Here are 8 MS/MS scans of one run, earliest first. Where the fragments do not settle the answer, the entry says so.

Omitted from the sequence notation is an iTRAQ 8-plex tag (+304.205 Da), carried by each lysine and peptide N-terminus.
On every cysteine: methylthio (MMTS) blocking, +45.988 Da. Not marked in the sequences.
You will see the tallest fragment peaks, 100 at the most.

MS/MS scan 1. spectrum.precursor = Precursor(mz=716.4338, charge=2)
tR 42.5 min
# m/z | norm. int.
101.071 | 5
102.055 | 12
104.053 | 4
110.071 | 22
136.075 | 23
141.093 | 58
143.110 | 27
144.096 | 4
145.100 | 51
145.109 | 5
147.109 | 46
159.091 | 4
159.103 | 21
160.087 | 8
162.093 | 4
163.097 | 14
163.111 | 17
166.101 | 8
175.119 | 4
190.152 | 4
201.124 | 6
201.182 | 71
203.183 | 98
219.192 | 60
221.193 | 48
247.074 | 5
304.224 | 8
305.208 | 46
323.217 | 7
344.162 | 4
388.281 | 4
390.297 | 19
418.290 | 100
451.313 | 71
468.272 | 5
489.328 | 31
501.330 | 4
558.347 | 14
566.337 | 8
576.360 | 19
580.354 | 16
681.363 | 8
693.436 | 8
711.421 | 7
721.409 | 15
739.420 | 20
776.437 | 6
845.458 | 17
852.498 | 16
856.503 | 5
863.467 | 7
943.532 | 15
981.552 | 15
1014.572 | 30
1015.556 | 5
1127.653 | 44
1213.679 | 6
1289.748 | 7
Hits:
1. LASYIEK - 0.50
2. LASYLEK - 0.50
Mass alone cannot separate the I and L versions.
Fragment matches, assuming the first:
* 102.055 = E immonium
* 136.075 = Y immonium
* 305.208 = tag ion
* 390.297 = a(1)
* 418.290 = b(1)
* 451.313 = y(1)
* 489.328 = b(2)
* 558.347 = b(3)-H2O
* 576.360 = b(3)
* 580.354 = y(2)
* 693.436 = y(3)
* 711.421 = a(4)
* 721.409 = b(4)-H2O
* 739.420 = b(4)
* 852.498 = b(5)
* 856.503 = y(4)
* 943.532 = y(5)
* 981.552 = b(6)
* 1014.572 = y(6)

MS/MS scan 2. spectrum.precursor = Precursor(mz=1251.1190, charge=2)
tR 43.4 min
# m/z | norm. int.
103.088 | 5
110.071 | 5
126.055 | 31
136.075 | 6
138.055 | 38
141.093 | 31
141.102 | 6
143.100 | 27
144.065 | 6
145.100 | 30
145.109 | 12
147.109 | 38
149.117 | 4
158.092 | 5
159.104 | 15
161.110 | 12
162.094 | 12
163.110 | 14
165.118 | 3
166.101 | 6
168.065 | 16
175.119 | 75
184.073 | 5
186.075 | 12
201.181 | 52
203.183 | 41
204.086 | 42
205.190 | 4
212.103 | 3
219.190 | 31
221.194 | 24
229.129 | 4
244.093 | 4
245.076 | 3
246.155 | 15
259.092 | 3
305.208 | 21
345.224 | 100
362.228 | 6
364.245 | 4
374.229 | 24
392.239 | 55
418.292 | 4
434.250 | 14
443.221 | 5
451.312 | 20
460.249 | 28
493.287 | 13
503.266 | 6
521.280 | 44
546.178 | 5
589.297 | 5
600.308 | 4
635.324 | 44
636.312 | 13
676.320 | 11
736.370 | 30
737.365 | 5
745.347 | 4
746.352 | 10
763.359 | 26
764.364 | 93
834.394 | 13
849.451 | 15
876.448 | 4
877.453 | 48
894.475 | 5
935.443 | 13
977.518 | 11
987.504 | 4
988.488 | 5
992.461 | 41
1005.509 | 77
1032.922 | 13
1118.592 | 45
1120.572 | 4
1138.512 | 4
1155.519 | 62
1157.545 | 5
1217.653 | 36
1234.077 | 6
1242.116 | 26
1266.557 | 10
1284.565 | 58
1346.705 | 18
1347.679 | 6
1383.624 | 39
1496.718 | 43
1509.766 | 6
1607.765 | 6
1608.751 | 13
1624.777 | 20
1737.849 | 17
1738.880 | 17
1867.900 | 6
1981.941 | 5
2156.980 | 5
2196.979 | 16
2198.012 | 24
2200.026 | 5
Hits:
1. SENELQLVEYGTASSEDVAR - 0.99
Error: -0.1 ppm
Residues the ladder does not order: none
Fragment matches:
* 136.075 = Y immonium
* 158.092 = y(1)-NH3
* 175.119 = y(1)
* 229.129 = y(2)-NH3
* 244.093 = EN internal
* 245.076 = ED internal
* 246.155 = y(2)
* 345.224 = y(3)
* 364.245 = a(1)
* 392.239 = b(1)
* 443.221 = y(4)-NH3
* 460.249 = y(4)
* 493.287 = a(2)
* 521.280 = b(2)
* 589.297 = y(5)
* 635.324 = b(3)
* 676.320 = y(6)
* 736.370 = a(4)
* 745.347 = y(7)-H2O
* 746.352 = b(4)-H2O
* 763.359 = y(7)
* 764.364 = b(4)
* 834.394 = y(8)
* 877.453 = b(5)
* 935.443 = y(9)
* 977.518 = a(6)
* 987.504 = b(6)-H2O
* 988.488 = b(6)-NH3
* 992.461 = y(10)
* 1005.509 = b(6)
* 1118.592 = b(7)
* 1138.512 = y(11)-NH3
* 1155.519 = y(11)
* 1217.653 = b(8)
* 1242.116 = p-H2O^2+
* 1266.557 = y(12)-H2O
* 1284.565 = y(12)
* 1346.705 = b(9)
* 1383.624 = y(13)
* 1496.718 = y(14)
* 1509.766 = b(10)
* 1607.765 = y(15)-NH3
* 1624.777 = y(15)
* 1737.849 = y(16)
* 1738.880 = b(13)
* 2156.980 = b(17)

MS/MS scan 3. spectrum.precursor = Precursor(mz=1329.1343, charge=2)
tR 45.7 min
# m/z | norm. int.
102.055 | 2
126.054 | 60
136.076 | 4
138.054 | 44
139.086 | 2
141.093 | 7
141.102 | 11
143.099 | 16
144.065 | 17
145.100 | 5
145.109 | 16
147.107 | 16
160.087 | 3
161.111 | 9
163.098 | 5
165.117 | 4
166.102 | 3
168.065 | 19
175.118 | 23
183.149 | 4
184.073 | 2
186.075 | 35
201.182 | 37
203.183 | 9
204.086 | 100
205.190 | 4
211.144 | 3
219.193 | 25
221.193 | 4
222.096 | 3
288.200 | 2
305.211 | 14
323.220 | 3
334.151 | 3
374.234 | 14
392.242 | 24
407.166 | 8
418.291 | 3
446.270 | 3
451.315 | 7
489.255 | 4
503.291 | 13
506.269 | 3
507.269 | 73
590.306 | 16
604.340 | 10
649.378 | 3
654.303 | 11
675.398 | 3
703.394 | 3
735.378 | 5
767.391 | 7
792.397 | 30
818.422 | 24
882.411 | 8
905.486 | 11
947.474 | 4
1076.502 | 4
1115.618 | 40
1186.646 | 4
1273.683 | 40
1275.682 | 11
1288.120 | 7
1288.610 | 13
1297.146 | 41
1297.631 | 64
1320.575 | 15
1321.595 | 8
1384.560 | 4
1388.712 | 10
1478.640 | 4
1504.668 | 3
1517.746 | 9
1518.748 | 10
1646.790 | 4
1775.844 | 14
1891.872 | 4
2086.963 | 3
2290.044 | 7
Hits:
1. SDM(ox)IDEEEDSAPLIGMTGGTLR - 0.99
Error: +1.0 ppm
From protein: Uncharacterized protein (T4D_873, A0A0V1FBN3)
Residues the ladder does not order: P12-L13, G19-T20
Fragment matches:
* 102.055 = E immonium
* 175.118 = y(1)
* 288.200 = y(2)
* 305.211 = tag ion
* 392.242 = b(1)
* 446.270 = y(4)
* 489.255 = b(2)-H2O
* 503.291 = y(5)
* 507.269 = b(2)
* 590.306 = b(3)-CH4SO
* 604.340 = y(6)
* 654.303 = b(3)
* 703.394 = b(4)-CH4SO
* 735.378 = y(7)
* 767.391 = b(4)
* 792.397 = y(8)
* 882.411 = b(5)
* 905.486 = y(9)
* 1076.502 = b(7)-CH4SO
* 1115.618 = y(11)
* 1186.646 = y(12)
* 1273.683 = y(13)
* 1320.575 = b(9)-CH4SO
* 1384.560 = b(9)
* 1388.712 = y(14)
* 1478.640 = b(11)-CH4SO
* 1517.746 = y(15)
* 1518.748 = y(15) 13C
* 1646.790 = y(16)
* 1775.844 = y(17)

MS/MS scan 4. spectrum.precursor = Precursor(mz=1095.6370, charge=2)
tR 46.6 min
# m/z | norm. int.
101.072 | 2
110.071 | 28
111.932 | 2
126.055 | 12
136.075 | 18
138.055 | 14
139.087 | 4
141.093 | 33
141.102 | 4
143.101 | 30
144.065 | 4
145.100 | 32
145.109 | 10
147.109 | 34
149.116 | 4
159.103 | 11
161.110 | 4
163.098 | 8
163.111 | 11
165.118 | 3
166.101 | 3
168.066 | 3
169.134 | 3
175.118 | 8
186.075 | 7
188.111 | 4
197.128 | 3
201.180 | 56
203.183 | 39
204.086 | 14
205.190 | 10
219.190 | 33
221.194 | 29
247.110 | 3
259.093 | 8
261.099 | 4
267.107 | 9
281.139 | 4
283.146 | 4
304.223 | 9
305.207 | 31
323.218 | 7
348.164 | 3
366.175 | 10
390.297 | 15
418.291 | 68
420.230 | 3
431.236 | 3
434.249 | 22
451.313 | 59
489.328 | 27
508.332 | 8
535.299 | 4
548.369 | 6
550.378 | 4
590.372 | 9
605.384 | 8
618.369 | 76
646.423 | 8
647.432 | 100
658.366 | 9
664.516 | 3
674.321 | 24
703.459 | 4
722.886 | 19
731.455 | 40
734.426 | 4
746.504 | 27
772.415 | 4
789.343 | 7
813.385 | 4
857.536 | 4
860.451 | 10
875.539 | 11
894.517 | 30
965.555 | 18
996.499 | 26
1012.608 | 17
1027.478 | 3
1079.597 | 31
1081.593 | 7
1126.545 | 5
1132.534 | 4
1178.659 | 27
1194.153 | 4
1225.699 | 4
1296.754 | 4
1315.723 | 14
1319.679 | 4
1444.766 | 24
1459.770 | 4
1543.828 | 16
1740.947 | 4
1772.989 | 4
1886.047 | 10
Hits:
1. LAEIYANVHEVPVK - 0.99
Error: -3.4 ppm
Residues the ladder does not order: none
Fragment matches:
* 110.071 = H immonium
* 136.075 = Y immonium
* 169.134 = VP-CO internal
* 197.128 = VP internal
* 267.107 = HE internal
* 348.164 = VHE-H2O internal
* 366.175 = VHE internal
* 390.297 = a(1)
* 418.291 = b(1)
* 451.313 = y(1)
* 489.328 = b(2)
* 550.378 = y(2)
* 590.372 = a(3)
* 618.369 = b(3)
* 647.432 = y(3)
* 658.366 = b(9)^2+
* 703.459 = a(4)
* 722.886 = b(10)^2+
* 731.455 = b(4)
* 746.504 = y(4)
* 772.415 = b(11)^2+
* 857.536 = y(5)-H2O
* 875.539 = y(5)
* 894.517 = b(5)
* 965.555 = b(6)
* 1012.608 = y(6)
* 1079.597 = b(7)
* 1178.659 = b(8)
* 1225.699 = y(8)
* 1296.754 = y(9)
* 1315.723 = b(9)
* 1444.766 = b(10)
* 1543.828 = b(11)
* 1772.989 = y(13)

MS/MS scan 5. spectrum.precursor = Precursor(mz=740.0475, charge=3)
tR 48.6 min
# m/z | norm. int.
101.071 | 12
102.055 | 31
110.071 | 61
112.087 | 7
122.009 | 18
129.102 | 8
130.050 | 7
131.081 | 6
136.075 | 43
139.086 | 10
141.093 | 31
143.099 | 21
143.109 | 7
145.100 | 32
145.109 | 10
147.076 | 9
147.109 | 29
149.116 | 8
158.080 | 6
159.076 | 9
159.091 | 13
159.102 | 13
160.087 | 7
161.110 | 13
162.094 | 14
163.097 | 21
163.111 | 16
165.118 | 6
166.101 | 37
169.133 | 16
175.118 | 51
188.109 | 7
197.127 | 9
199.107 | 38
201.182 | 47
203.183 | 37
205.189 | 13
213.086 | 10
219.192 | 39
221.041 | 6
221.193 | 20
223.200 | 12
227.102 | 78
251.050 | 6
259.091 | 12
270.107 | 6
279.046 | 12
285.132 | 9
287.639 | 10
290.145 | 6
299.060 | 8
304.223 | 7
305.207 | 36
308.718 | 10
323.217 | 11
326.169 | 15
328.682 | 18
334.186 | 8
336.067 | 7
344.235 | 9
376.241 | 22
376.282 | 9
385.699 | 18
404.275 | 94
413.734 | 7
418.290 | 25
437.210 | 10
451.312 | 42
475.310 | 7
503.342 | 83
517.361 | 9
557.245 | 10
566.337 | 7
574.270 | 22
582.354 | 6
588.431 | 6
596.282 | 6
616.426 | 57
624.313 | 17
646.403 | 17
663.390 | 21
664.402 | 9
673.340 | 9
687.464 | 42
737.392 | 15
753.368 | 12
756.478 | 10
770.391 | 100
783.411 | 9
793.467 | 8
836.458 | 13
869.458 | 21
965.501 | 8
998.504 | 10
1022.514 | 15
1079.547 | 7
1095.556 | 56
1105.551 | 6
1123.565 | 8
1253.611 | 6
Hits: none found

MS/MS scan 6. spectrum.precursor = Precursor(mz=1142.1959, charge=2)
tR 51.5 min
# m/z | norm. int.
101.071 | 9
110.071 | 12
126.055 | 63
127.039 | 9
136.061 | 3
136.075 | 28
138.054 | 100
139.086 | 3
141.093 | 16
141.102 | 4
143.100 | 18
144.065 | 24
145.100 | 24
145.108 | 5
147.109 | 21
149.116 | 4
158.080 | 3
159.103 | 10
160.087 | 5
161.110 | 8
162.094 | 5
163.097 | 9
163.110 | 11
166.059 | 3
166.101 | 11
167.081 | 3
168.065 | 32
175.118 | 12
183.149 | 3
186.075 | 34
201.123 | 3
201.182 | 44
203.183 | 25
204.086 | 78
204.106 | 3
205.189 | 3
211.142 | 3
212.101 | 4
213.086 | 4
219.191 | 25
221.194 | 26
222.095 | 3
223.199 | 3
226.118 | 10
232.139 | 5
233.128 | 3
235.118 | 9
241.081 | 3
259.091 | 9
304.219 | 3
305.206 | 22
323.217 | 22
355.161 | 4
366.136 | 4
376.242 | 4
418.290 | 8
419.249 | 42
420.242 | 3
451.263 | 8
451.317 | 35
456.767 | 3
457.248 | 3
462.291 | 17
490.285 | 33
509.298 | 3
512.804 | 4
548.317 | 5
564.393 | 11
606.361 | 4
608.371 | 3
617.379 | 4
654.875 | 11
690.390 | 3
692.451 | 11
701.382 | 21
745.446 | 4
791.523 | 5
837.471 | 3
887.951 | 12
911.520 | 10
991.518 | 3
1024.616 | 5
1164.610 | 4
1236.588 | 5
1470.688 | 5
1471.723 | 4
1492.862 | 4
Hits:
1. NAPNPLLANVAIVQIK - 0.99
Error: -7.1 ppm
From protein: Tissue-type plasminogen activator (Plat, A0A0V1JRY1)
Residues the ladder does not order: P3-N4, P5-L6, A8-I12
Fragment matches:
* 101.071 = Q immonium
* 419.249 = b(1)
* 451.317 = y(1)
* 462.291 = a(2)
* 490.285 = b(2)
* 564.393 = y(2)
* 692.451 = y(3)
* 701.382 = b(4)
* 791.523 = y(4)
* 911.520 = b(6)
* 1024.616 = b(7)
* 1492.862 = b(12)

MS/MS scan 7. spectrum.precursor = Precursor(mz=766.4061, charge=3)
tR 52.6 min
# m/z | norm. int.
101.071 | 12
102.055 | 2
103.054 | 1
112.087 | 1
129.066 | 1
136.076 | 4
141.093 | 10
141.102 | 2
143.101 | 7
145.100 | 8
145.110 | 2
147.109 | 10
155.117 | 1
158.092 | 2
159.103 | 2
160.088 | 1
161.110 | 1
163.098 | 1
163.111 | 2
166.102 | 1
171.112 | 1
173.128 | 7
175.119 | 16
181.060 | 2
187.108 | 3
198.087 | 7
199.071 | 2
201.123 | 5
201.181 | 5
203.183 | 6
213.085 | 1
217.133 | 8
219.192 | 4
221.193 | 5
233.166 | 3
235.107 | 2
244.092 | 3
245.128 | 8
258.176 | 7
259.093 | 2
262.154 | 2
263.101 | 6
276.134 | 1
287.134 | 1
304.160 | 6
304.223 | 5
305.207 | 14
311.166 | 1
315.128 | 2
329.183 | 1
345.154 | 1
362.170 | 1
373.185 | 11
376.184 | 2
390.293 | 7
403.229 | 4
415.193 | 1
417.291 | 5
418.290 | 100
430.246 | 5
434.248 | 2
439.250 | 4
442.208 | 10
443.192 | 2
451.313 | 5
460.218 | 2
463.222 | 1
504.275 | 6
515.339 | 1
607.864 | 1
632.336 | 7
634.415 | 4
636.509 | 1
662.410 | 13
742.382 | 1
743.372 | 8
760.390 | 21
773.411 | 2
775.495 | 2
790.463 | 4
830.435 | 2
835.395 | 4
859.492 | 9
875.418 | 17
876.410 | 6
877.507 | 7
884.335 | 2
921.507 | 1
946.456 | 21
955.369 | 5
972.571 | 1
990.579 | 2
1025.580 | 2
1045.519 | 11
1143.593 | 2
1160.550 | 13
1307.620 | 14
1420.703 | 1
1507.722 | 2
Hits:
1. LPFQSIFDVADQQTVER - 0.99
Error: -1.8 ppm
Residues the ladder does not order: P2-F3
Fragment matches:
* 101.071 = Q immonium
* 102.055 = E immonium
* 112.087 = R-NH3 immonium
* 158.092 = y(1)-NH3
* 171.112 = VA internal
* 173.128 = SI-CO internal
* 175.119 = y(1)
* 201.123 = SI internal
* 217.133 = PF-CO internal
* 235.107 = FD-CO internal
* 244.092 = DQ internal
* 245.128 = PF internal
* 263.101 = FD internal
* 276.134 = FQ internal
* 287.134 = y(2)-NH3
* 304.160 = y(2)
* 315.128 = ADQ internal
* 329.183 = QSI internal
* 362.170 = FDV internal
* 373.185 = PFQ internal
* 376.184 = IFD internal
* 403.229 = y(3)
* 418.290 = b(1)
* 460.218 = PFQS internal
* 504.275 = y(4)
* 632.336 = y(5)
* 634.415 = a(3)
* 662.410 = b(3)
* 742.382 = y(6)-H2O
* 743.372 = y(6)-NH3
* 760.390 = y(6)
* 790.463 = b(4)
* 859.492 = b(5)-H2O
* 875.418 = y(7)
* 877.507 = b(5)
* 946.456 = y(8)
* 972.571 = b(6)-H2O
* 990.579 = b(6)
* 1045.519 = y(9)
* 1160.550 = y(10)
* 1307.620 = y(11)
* 1420.703 = y(12)
* 1507.722 = y(13)

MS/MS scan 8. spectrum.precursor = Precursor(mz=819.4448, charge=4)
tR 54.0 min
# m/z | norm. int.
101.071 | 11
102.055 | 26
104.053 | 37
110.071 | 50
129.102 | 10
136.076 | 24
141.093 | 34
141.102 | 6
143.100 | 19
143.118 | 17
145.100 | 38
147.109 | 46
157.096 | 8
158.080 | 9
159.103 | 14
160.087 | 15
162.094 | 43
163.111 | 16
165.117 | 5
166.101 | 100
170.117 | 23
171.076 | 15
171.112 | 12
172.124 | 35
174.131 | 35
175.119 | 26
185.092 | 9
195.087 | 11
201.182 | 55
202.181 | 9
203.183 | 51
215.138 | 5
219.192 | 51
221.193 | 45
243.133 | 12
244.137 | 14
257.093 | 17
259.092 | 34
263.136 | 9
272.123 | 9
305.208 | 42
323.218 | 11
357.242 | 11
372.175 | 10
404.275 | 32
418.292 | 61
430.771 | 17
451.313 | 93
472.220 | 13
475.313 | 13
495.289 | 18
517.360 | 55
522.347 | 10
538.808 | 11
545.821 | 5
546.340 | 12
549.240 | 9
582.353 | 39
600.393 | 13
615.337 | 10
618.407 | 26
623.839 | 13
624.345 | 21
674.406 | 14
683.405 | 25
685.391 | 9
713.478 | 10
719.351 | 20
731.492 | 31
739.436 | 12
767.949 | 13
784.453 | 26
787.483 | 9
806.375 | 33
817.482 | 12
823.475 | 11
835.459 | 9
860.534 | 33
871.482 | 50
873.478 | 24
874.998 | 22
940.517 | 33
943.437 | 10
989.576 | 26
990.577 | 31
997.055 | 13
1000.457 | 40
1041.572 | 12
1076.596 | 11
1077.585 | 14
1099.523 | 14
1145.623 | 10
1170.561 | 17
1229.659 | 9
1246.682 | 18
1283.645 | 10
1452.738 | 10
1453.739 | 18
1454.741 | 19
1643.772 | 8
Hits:
1. VAAQLKEEGVNMIIAVGHSGIQMDR - 0.99
Error: -8.7 ppm
Residues the ladder does not order: K6-E8, N11-I13, G20-I21, Q22-D24
Fragment matches:
* 101.071 = Q immonium
* 102.055 = E immonium
* 104.053 = M immonium
* 110.071 = H immonium
* 175.119 = y(1)
* 305.208 = tag ion
* 404.275 = b(1)
* 472.220 = y(8)^2+
* 475.313 = b(2)
* 546.340 = b(3)
* 549.240 = y(4)
* 674.406 = b(4)
* 719.351 = y(6)
* 739.436 = b(8)^2+
* 767.949 = b(9)^2+
* 787.483 = b(5)
* 806.375 = y(7)
* 817.482 = b(10)^2+
* 943.437 = y(8)
* 1000.457 = y(9)
* 1099.523 = y(10)
* 1170.561 = y(11)
* 1283.645 = y(12)
Probable co-eluting peptide: LVTLEESSTMGISTTM(ox)K, charge 3, m/z 818.11; its peaks: y(1) 451.313, b(2) 517.360, b(3) 618.407, b(4) 731.492, b(5) 860.534, b(6) 989.576, b(11) 1452.738

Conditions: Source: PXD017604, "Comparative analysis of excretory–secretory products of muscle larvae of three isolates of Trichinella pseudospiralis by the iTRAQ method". The sample comes from Trichinella pseudospiralis. Conditions of this sample: material: excretory-secretory products of muscle larvae; time: muscle larva stage; isolates mixed: USA, Australia, Russia (2 channels each). Enzymatic digestion was performed using trypsin. The instrument used was Q Exactive.